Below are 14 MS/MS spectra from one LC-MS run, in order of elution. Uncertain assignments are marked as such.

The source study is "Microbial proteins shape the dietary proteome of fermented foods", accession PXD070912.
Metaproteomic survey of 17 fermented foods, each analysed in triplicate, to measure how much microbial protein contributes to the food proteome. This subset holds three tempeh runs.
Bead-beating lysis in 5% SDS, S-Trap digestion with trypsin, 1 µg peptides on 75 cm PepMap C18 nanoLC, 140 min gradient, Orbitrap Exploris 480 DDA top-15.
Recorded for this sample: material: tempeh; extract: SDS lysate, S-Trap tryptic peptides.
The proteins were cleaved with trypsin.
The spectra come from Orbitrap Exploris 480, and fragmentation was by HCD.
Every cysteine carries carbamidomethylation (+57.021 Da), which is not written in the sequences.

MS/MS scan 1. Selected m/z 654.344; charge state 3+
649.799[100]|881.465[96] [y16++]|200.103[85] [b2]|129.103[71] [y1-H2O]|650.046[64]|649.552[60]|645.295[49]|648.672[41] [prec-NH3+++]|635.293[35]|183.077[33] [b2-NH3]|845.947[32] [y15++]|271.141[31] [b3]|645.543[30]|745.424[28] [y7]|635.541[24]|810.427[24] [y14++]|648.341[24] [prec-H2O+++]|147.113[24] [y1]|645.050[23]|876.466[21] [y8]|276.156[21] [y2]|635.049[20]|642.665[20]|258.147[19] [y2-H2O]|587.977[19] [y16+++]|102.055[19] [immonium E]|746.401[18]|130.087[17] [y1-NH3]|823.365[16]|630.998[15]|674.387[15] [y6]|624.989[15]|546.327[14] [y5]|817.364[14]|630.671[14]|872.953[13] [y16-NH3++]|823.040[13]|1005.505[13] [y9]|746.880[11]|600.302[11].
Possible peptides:
1. AQAAKEKTQEMAQAAKEK - 0.99
Calculated mass: 1960.0048 Da
Matched intensity: 54%
Precursor neutral mass: 1960.010 Da

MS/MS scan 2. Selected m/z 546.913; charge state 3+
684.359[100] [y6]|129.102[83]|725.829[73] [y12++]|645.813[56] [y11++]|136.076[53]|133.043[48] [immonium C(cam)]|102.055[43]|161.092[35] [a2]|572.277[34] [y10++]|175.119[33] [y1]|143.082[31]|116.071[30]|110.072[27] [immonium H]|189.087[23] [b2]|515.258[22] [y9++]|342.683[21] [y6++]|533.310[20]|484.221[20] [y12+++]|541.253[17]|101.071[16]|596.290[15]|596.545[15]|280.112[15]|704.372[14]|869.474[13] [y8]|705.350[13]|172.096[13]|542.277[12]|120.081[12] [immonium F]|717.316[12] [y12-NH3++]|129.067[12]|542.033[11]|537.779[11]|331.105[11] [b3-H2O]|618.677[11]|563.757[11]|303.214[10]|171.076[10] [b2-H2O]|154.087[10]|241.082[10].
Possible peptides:
1. STCFNCGKPGHFAR - 0.99
Calculated mass: 1637.7191 Da
Matched intensity: 54%
Precursor neutral mass: 1637.717 Da

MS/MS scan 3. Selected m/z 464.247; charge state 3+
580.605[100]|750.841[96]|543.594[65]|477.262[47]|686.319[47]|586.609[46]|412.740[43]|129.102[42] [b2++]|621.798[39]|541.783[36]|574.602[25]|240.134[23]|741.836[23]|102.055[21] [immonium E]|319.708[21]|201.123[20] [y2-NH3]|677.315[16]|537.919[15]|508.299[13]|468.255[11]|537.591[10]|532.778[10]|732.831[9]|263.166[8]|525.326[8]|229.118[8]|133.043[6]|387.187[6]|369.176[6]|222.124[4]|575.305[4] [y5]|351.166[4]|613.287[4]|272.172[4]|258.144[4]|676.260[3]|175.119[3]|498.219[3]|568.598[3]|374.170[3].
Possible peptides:
1. KKVEAEMDLEAK - 0.60
Precursor neutral mass: 1389.719 Da

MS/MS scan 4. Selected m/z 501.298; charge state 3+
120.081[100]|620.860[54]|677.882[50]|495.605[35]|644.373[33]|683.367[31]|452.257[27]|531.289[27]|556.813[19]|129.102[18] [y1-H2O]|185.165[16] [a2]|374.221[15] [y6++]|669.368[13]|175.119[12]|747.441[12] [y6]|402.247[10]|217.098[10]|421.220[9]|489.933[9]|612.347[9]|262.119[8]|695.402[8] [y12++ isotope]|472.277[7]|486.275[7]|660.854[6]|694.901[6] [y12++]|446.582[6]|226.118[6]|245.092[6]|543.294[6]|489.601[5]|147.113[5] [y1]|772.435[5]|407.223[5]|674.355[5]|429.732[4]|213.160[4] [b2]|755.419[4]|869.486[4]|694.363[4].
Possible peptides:
1. IVNKDGKPYIQVK - 0.90
Calculated mass: 1500.8664 Da
Matched intensity: 14%
Precursor neutral mass: 1500.872 Da
Likely interfering peptide: FNKRSPQLENLR, charge 3, m/z 501.28; its peaks: y1 175.119, b2 262.119, y3 402.247, y4 531.289, y5 644.373, y6 772.435, y7 869.486

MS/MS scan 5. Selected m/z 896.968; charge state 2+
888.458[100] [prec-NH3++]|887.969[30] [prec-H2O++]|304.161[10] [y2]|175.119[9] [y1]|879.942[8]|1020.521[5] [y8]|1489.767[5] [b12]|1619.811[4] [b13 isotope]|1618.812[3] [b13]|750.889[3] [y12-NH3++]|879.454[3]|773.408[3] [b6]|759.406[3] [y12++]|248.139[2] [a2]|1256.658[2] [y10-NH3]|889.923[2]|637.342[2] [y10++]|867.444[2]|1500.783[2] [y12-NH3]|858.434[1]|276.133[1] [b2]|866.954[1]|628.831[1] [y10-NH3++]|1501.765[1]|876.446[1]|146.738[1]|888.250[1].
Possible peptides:
1. QFPFPRPPHQKEER - 0.90
Calculated mass: 1791.9169 Da
Matched intensity: 89%
Precursor neutral mass: 1791.921 Da

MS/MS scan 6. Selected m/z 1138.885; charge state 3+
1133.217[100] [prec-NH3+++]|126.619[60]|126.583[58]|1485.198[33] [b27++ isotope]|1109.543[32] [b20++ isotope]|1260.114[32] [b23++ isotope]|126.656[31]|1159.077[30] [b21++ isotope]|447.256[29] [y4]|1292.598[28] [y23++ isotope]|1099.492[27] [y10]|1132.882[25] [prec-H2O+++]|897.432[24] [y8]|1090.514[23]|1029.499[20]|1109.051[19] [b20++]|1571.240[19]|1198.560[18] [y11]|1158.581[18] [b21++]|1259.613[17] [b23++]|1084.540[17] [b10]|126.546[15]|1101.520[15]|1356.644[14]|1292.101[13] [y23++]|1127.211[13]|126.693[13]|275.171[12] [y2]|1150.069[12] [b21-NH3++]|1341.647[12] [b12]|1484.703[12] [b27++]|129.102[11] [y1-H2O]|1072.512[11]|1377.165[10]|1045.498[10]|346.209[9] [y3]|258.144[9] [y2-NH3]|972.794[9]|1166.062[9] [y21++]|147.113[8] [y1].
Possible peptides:
1. LSEGLGFKHDQESKESTTNKVSDYATDTAQK - 0.90
Calculated mass: 3413.6223 Da
Matched intensity: 64%
Precursor neutral mass: 3413.633 Da

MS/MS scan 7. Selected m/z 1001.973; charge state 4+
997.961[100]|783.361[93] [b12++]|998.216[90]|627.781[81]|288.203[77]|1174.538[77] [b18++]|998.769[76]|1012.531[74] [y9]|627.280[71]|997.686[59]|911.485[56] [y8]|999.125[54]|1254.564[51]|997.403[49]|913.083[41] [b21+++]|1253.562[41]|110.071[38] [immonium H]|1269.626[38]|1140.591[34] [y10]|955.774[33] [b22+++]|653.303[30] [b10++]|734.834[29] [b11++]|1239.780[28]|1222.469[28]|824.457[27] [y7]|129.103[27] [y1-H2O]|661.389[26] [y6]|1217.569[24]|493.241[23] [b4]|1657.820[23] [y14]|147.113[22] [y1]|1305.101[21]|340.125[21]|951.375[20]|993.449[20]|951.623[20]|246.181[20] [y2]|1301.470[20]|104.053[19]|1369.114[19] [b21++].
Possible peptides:
1. [Acetyl]-AELHYQQQHQYPHRYPNDPYEQQTSYSTQVVK - 0.90
Calculated mass: 4003.8514 Da
Matched intensity: 41%
Precursor neutral mass: 4003.863 Da

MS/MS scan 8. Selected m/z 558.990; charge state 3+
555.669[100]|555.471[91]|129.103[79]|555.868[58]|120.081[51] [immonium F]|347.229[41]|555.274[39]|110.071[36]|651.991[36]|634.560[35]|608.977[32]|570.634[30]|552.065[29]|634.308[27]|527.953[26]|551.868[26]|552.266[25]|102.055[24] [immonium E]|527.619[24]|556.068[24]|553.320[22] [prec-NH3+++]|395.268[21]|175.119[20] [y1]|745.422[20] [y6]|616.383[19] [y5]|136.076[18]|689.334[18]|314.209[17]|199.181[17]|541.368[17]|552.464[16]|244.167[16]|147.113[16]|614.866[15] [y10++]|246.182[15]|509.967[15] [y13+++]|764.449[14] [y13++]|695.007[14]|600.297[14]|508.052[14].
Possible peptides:
1. FGNKLKEIEEKLAR - 0.90
Calculated mass: 1673.9465 Da
Matched intensity: 17%
Precursor neutral mass: 1673.948 Da

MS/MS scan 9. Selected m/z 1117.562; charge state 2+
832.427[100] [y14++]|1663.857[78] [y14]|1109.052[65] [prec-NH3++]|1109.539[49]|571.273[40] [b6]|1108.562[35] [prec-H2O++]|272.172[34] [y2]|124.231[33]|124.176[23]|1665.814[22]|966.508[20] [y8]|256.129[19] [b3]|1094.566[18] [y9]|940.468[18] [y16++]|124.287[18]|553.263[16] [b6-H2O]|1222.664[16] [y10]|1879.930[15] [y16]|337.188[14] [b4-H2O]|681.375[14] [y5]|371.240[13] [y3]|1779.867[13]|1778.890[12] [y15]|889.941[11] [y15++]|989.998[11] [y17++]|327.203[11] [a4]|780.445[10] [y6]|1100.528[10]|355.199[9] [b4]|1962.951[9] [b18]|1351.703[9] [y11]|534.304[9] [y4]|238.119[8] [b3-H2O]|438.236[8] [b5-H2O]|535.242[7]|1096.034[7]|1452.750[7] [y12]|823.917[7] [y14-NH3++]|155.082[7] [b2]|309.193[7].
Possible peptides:
1. GPTVTDPNTEKQGEVFYVPR - 0.99
Calculated mass: 2233.1015 Da
Matched intensity: 77%
Precursor neutral mass: 2233.109 Da

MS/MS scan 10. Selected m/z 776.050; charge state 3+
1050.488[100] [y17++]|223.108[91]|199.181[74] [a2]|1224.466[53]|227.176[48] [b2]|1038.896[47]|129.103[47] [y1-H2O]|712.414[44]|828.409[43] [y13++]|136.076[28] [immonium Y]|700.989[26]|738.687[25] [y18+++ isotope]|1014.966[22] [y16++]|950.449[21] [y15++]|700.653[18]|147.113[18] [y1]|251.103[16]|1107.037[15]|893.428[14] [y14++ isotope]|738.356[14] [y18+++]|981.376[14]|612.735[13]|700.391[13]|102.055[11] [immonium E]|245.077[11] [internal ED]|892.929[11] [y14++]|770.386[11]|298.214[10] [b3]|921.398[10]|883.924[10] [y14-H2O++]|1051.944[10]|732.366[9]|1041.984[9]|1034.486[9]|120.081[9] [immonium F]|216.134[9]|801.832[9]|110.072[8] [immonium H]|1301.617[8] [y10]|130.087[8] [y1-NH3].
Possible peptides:
1. ILAEDEPEKYQSHFSEYIK - 0.90
Calculated mass: 2325.1165 Da
Matched intensity: 56%
Precursor neutral mass: 2325.128 Da

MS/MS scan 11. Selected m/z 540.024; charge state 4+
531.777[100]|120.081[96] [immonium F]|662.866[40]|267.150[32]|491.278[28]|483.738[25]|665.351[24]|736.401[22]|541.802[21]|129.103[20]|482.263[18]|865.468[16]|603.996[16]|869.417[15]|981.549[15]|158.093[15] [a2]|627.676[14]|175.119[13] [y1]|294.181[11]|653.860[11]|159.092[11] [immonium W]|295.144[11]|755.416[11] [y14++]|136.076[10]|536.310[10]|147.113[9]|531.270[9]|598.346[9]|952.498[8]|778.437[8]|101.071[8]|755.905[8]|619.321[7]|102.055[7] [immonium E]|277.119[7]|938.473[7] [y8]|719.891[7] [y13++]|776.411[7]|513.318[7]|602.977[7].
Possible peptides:
1. NAFEWATSLKAPHTEDAIR - 0.60
Precursor neutral mass: 2156.067 Da

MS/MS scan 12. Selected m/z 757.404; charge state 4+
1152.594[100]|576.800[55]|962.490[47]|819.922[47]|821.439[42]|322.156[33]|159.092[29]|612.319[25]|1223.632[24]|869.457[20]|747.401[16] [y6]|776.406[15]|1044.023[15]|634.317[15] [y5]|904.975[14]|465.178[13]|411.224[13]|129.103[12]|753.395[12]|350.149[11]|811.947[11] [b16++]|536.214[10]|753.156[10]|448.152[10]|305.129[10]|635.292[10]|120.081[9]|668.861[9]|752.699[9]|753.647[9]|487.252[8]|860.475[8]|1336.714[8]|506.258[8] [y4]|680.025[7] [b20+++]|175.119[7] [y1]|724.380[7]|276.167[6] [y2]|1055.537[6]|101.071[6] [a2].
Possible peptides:
1. AGGLQDKDGGLRELLVGKDDELLQTETR - 0.90
Calculated mass: 3025.5680 Da
Matched intensity: 10%
Precursor neutral mass: 3025.587 Da
Likely interfering peptide: WYDAVSSQLAPSFPGHAQGVR, charge 3, m/z 758.37; its peaks: b2 350.149, b3 465.178, b4 536.214, y8 821.439, y10 1055.537, y11 1152.594, y12 1223.632, y13 1336.714

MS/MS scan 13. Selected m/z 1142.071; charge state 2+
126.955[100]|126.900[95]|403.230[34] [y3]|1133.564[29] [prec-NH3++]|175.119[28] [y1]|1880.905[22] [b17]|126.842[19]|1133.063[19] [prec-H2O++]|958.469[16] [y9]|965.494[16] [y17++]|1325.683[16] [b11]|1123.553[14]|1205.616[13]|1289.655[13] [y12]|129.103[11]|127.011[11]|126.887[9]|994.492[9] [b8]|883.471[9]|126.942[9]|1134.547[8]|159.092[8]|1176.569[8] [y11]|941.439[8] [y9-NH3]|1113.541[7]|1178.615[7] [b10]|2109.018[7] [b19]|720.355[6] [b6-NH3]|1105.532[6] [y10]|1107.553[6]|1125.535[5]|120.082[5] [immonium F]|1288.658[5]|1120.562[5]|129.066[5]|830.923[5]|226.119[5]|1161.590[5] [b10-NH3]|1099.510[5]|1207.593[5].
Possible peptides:
1. [Gln->pyro-Glu]-QIERQVQELAFPGSAQDVER - 0.90
Calculated mass: 2282.1291 Da
Matched intensity: 41%
Precursor neutral mass: 2282.127 Da

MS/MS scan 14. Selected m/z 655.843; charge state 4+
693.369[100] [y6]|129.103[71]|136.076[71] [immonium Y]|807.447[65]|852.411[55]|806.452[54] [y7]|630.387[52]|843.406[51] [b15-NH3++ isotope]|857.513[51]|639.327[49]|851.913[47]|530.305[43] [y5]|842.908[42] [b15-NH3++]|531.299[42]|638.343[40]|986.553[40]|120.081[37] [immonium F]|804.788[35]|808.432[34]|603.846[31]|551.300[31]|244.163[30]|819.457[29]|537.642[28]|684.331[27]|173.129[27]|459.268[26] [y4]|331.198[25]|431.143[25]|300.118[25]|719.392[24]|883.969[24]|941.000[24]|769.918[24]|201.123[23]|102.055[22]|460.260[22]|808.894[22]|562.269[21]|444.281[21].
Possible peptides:
1. KNAMFVPHYNLNANSIIYALNGR - 0.60
Precursor neutral mass: 2619.343 Da